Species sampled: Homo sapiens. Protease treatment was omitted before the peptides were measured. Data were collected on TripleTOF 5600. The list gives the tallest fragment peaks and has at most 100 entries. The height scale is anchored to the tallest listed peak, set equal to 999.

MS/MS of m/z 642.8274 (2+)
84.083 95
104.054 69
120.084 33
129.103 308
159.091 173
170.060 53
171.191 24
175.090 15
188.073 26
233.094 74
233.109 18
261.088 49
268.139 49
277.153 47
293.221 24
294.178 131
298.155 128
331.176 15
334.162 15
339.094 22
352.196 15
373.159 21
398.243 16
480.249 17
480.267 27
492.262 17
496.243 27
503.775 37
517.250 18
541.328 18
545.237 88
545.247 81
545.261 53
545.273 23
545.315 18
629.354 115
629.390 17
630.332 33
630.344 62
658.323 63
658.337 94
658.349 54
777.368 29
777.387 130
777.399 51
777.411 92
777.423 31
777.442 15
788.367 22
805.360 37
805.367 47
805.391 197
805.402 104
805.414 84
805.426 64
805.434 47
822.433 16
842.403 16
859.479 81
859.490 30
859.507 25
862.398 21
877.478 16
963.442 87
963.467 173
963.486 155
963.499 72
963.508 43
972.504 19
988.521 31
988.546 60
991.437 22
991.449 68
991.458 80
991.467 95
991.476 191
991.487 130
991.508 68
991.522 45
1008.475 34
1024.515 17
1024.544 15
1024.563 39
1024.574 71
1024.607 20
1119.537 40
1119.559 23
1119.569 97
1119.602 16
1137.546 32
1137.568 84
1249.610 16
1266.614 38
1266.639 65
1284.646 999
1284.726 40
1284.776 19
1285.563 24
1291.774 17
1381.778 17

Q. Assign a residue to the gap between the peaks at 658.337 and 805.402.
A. A difference of 147.065 is observed; it matches phenylalanine (F), residue mass 147.068.

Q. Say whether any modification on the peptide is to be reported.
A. No, none to report.

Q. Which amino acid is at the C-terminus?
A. Phenylalanine, F.

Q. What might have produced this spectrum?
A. {"MEQRLFWKF": 0.99}

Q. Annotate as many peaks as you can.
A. Imm-K-NH3 (84.08); Imm-M (104.05); Imm-W (159.09); a_2 (233.09); b_2 (261.09); y_2-NH3 (277.15); y_2 (294.18); y_3 (480.27); b_7^2 (496.24); a_4 (517.25); b_4 (545.25); a_5 (630.34); b_5 (658.34); a_6 (777.41); b_6-NH3 (788.37); b_6 (805.40); a_7 (963.49); b_7 (991.49); y_7 (1024.57); b_8 (1119.57); precursor (1284.65)

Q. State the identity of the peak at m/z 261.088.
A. Ion b_2 is the peak at m/z 261.088: the first 2 residues (ME), charge 1+.

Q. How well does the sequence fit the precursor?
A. Taking 642.8315 as the calculated m/z, the error equals -6.4 ppm.

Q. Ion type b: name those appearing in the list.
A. b2, b4, b5, b6, b7 and b8.